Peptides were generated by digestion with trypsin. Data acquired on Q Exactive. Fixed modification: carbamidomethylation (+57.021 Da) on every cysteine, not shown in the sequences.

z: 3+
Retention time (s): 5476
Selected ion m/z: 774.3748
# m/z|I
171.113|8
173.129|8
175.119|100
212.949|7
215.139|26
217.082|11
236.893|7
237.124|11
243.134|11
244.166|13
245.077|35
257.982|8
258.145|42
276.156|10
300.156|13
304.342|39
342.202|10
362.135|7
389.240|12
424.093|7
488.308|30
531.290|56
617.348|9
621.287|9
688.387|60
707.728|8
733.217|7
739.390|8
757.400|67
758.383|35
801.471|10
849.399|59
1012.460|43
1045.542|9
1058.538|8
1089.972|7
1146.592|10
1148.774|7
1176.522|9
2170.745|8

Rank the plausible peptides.
KYDVDEVYYTDEIAEVLEK (almost certain)

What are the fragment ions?
y2 276.16
y3 389.24
y4 488.31
y5 617.35
y6 688.39
y7 801.47
y9 1045.54
y10 1146.59
b5 621.29
b7 849.40
b8 1012.46
y2-H2O 258.15
int AEV 300.16
int EVL 342.20

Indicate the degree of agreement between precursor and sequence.
Calc. m/z 774.3739, error +1.2 ppm.

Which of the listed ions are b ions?
b5, b7 and b8.

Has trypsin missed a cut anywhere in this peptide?
Missed cleavages: 1; C-terminal to K1.

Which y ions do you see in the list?
y2, y3, y4, y5, y6, y7, y9 and y10.